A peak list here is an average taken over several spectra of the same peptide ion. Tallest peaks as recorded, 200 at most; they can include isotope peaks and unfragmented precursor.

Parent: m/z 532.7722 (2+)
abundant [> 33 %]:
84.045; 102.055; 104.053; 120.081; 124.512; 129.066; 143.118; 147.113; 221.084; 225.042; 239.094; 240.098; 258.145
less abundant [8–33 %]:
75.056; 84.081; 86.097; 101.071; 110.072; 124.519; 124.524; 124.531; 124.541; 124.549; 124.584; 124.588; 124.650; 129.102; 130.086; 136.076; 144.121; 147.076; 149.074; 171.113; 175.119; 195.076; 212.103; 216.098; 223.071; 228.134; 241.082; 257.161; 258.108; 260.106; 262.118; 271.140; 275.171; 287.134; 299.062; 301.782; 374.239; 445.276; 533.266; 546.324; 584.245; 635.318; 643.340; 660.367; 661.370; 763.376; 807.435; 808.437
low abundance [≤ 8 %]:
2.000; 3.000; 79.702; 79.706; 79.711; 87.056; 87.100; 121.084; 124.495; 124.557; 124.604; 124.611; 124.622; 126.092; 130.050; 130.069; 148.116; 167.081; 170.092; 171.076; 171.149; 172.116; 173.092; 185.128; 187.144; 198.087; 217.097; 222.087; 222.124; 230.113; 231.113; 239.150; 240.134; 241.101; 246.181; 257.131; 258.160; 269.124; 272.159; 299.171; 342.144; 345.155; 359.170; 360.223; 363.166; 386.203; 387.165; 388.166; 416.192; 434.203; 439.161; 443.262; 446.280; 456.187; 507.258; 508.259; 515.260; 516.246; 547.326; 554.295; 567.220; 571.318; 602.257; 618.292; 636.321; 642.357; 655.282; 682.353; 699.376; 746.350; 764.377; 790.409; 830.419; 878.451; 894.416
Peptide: EQFNTAVQK - 0.99
Calculated mass: 1063.5298 Da
Bond coverage: 7 of 8
Source protein: Leucine-responsive regulatory protein (lrp, P0ACJ0)
Taxon: Escherichia coli
Peak labels: imm(E-H2O) at 84.05 | imm(K-NH3) at 84.08 | imm(N) at 87.06 | imm(Q) at 101.07 | a1 at 102.06 | imm(F) at 120.08 | imm(F) isotope at 121.08 | y1-H2O at 129.10 | y1-NH3 at 130.09 | y1 at 147.11 | y1 isotope at 148.12 | a2 at 230.11 | b2-H2O at 240.10 | b2-NH3 at 241.08 | b2-H2O isotope at 241.10 | y2-H2O at 257.16 | b2 at 258.11 | y2-NH3 at 258.15 | y2-H2O isotope at 258.16 | internal NTA-H2O at 269.12 | internal TAV at 272.16 | y2 at 275.17 | internal NTA at 287.13 | internal AVQ at 299.17 | internal FNT-H2O at 345.16 | internal FNT at 363.17 | y3 at 374.24 | internal NTAV at 386.20 | b3-H2O at 387.17 | b3-H2O isotope at 388.17 | internal FNTA at 434.20 | y4 at 445.28 | y4 isotope at 446.28 | y5 at 546.32 | y5 isotope at 547.33 | b5-H2O at 602.26 | y6-H2O at 642.36 | y6-NH3 at 643.34 | y6 at 660.37 | y6 isotope at 661.37 | y7-NH3 at 790.41 | y7 at 807.44 | y7 isotope at 808.44

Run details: Species sampled: Escherichia coli. Frag. method: HCD.